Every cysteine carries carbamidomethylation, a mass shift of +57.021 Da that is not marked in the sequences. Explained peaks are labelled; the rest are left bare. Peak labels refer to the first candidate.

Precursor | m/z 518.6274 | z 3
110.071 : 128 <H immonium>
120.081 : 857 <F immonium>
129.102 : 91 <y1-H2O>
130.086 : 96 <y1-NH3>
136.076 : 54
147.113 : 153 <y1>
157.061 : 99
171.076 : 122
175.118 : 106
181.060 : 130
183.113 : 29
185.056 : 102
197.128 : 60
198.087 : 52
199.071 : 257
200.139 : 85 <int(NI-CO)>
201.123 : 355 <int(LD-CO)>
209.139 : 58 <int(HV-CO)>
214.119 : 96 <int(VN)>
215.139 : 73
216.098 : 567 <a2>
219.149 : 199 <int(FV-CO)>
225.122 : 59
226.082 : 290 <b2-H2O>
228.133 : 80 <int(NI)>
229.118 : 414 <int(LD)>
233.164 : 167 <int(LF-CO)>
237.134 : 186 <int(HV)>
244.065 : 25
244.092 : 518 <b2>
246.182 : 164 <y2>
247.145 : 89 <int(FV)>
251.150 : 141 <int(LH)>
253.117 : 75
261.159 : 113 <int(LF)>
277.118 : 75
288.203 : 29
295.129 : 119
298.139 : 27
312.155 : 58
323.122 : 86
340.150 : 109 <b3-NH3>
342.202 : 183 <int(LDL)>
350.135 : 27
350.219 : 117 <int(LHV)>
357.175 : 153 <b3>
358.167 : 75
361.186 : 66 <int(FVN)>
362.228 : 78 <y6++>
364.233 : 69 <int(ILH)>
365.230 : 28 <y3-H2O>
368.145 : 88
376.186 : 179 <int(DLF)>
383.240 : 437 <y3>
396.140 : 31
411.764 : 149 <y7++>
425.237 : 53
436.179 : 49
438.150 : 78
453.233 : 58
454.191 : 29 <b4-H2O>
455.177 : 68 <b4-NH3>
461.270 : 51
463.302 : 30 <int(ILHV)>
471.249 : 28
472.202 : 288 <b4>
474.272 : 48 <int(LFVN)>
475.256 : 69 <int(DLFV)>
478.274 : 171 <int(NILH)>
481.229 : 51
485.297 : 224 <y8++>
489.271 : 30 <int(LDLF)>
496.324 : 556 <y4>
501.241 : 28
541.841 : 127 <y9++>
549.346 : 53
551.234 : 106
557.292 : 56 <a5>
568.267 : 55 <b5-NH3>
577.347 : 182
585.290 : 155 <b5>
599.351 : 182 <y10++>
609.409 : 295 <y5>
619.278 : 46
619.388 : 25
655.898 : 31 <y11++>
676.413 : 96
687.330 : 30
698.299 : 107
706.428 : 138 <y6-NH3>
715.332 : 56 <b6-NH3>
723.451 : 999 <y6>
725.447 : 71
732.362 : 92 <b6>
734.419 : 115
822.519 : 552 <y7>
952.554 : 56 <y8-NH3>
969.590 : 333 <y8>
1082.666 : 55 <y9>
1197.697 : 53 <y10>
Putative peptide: NELDLFVNILHVK
P(correct): 0.99
Modifications: none | Calculated monoisotopic mass: 1552.8613 Da | Error: -0.6 ppm | Share of listed intensity explained: 78% | Bond coverage: 11 of 12 | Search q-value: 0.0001 | Measured neutral mass: 1552.860 Da

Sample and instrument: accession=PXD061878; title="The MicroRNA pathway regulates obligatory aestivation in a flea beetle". The sample material stems from Psylliodes chrysocephalus. Experimental condition: material: whole body, adult females (pool of 4). The peptides result from digestion with trypsin. These are HCD spectra acquired on Q Exactive.